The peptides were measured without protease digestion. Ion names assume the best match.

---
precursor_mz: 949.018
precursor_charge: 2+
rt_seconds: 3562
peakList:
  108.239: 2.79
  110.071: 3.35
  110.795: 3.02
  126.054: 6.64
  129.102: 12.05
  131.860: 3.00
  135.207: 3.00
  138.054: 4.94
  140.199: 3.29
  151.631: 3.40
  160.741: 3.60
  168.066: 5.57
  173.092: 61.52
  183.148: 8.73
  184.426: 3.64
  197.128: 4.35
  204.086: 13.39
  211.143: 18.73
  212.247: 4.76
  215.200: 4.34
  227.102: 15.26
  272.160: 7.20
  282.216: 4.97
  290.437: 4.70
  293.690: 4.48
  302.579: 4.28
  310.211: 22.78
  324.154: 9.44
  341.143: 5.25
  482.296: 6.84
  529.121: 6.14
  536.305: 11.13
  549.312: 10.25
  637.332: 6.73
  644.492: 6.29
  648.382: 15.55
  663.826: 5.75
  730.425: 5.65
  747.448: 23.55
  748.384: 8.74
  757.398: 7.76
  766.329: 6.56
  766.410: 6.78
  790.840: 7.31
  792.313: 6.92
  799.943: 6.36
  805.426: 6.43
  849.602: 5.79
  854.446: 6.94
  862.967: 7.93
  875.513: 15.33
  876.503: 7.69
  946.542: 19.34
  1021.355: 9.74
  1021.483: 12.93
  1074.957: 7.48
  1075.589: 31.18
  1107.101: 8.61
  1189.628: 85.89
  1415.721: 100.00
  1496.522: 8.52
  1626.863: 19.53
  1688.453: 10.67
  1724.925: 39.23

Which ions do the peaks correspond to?
173.092: y(2) +PG, 272.160: y(3) +V, 482.296: y(5) +PL, 549.312: b(5), 648.382: b(6) +V, 747.448: b(7) +V, 875.513: b(8) +Q, 946.542: b(9) +A, 1075.589: b(10) +E, 1189.628: b(11) +N, 1415.721: b(13) +PE, 1724.925: b(16) +PLV, 862.967: b(16)^2, 730.425: b(7)-NH3, 748.384: b(14)-NH3^2, 854.446: b(16)-NH3^2, 183.148: int(PL-CO), 197.128: int(VP), 211.143: int(PL), 227.102: int(PE), 310.211: int(PLV), 324.154: int(PEP), 341.143: int(ENP), 536.305: int(PEPLV), 110.071: H immonium

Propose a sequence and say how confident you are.
1) AIHNIVVQAENPEPLVPG (99%)

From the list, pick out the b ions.
b5, b6, b7, b8, b9, b10, b11, b13 and b16.

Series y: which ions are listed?
y2, y3 and y5.

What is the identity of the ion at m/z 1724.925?
Assignment for m/z 1724.925: b(16), i.e. the first 16 residues (AIHNIVVQAENPEPLV), charge 1+.

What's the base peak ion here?
What appears at m/z 1415.721 is b(13), namely the first 13 residues (AIHNIVVQAENPE), charge 1+.